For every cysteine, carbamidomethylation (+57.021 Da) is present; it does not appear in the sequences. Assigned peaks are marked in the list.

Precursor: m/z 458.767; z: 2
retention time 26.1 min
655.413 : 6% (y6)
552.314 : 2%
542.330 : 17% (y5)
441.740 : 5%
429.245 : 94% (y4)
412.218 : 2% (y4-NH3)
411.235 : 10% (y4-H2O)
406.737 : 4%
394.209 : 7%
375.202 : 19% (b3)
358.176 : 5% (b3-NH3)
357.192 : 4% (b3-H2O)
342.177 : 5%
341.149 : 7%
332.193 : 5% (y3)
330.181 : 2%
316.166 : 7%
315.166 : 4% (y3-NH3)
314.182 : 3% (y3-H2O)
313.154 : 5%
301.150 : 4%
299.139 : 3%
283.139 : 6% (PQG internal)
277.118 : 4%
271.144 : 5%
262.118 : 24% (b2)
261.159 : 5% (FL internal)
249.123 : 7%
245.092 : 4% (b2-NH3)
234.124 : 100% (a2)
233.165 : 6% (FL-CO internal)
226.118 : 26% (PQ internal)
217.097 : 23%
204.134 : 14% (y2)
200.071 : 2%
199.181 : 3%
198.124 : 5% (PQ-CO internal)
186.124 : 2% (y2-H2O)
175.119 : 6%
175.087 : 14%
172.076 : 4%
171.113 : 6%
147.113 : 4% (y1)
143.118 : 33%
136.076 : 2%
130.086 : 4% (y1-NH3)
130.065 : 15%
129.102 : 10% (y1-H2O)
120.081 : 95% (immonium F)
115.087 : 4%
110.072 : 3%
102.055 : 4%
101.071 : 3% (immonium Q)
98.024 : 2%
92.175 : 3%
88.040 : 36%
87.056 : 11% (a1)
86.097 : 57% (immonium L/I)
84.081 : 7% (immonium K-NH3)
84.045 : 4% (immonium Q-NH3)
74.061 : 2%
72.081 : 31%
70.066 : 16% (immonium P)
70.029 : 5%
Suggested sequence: NFLIPQGK
Match confidence: 99%
Modifications: none
Theoretical neutral mass: 915.5178 Da
Matched intensity: 68%
Backbone bonds with an ion: 6 of 7
Taxon: Aliivibrio salmonicida
Neutral mass: 915.519 Da
Order taken from the database: N1-F2

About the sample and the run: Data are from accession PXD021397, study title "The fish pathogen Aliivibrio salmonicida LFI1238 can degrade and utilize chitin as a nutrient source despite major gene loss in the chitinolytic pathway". This one is from Aliivibrio salmonicida LFI1238. Experimental condition: strain: LFI1238; medium: minimal medium with 1% beta-chitin as sole carbon source; time: mid-exponential phase. The digestion used trypsin. Fragmentation by HCD; spectra measured on Q Exactive.